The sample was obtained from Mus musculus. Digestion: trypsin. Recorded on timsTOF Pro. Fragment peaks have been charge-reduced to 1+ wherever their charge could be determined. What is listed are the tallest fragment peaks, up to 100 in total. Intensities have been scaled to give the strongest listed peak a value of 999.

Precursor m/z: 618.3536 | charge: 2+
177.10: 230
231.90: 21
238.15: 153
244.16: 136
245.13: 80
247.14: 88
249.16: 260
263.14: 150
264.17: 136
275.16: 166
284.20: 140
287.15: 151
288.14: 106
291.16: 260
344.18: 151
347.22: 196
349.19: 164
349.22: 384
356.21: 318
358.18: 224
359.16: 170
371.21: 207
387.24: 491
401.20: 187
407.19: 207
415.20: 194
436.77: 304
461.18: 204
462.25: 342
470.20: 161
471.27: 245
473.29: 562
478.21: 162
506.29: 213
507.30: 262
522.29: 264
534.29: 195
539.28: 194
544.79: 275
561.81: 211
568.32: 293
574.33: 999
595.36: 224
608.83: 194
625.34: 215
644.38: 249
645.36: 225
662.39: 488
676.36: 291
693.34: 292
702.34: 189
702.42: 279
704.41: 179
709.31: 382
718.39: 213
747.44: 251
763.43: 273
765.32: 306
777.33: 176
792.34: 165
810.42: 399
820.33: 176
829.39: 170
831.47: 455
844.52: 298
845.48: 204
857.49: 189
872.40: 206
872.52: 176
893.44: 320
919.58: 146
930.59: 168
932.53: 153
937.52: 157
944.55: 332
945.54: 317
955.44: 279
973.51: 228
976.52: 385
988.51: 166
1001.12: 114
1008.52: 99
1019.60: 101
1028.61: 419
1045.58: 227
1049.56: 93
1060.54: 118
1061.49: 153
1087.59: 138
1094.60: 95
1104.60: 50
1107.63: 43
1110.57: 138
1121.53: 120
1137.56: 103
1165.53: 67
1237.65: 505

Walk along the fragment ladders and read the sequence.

Charge 2+ and m/z 618.3536 put the neutral mass of the precursor at 1234.693 Da.

The y series goes from the C-terminus, and its starting value is water plus a proton (19.018):
y2 263.14: +244.12 = a gap, perhaps F + P, or L/I + M
y 574.33: +311.19 = unidentified residues
y 702.42: +128.09 = K
y 831.47: +129.05 = E
y 944.55: +113.08 = L/I
y 1107.63: +163.08 = Y
Mass difference, last y ion to MH+: 128.07 = K

From the N-terminus, the b series, with one proton (1.007) as its origin:
b 534.29: +533.28 = unidentified residues
b 662.39: +128.10 = K
b 872.52: +210.13 = a gap, perhaps L/I + P
b 1104.60: +232.08 = a gap, perhaps M + T
Step from the last b ion to MH+ less water: 113.09 = L/I

b 872.52 plus y 263.14 differs from the neutral mass plus two protons by 101.05 = T
b 1104.60 plus y 263.14 differs from the neutral mass plus two protons by 131.03 = M

Putting the steps together: KYLEK[210.13]TML. This is not a full sequence. L = Leu or Ile.

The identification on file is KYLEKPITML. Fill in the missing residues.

210.13: PI, 210.137 by calculation
Its calculated mass is 1234.700 Da, and the precursor gives 1234.693.

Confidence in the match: almost certain
Fragment annotation: y(2)-H2O at 245.13, y(2) at 263.14, a(2) at 264.17, b(3)-H2O at 387.24, b(7)++ at 436.77, b(4) at 534.29, y(5) at 574.33, b(5)-H2O at 644.38, b(5)-NH3 at 645.36, b(5) at 662.39, y(6) at 702.42, y(7) at 831.47, b(7) at 872.52, y(8) at 944.55, b(9)-NH3 at 1087.59, b(9) at 1104.60, y(9) at 1107.63